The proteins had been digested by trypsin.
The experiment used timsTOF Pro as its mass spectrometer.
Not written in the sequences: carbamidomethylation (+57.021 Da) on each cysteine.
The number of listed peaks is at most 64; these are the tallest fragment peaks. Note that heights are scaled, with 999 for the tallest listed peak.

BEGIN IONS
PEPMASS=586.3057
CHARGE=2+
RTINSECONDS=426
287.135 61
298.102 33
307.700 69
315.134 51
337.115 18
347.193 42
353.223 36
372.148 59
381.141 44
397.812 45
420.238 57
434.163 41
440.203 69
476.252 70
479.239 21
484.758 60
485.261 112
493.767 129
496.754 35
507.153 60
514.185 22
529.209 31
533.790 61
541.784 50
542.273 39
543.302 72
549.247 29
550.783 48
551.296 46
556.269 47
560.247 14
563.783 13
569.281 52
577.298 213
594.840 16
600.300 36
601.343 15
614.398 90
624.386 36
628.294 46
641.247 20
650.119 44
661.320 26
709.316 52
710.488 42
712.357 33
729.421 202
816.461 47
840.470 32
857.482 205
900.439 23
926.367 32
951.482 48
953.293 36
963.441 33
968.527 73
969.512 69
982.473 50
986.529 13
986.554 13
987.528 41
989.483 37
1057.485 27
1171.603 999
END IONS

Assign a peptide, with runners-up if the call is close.
1. ANEQDTLRPK (prob. 0.99)

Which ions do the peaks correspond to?
287.135 a3, 298.102 b3-NH3, 307.700 y5²⁺, 315.134 b3, 372.148 NEQ internal, 420.238 y7-H2O²⁺, 484.758 y8-H2O²⁺, 485.261 y8-NH3²⁺, 493.767 y8²⁺, 541.784 y9-H2O²⁺, 542.273 y9-NH3²⁺, 550.783 y9²⁺, 577.298 precursor-H2O²⁺, 614.398 y5, 641.247 b6-H2O, 729.421 y6, 840.470 y7-NH3, 857.482 y7, 968.527 y8-H2O, 969.512 y8-NH3, 986.529 y8, 1171.603 precursor

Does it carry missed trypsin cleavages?
It has none.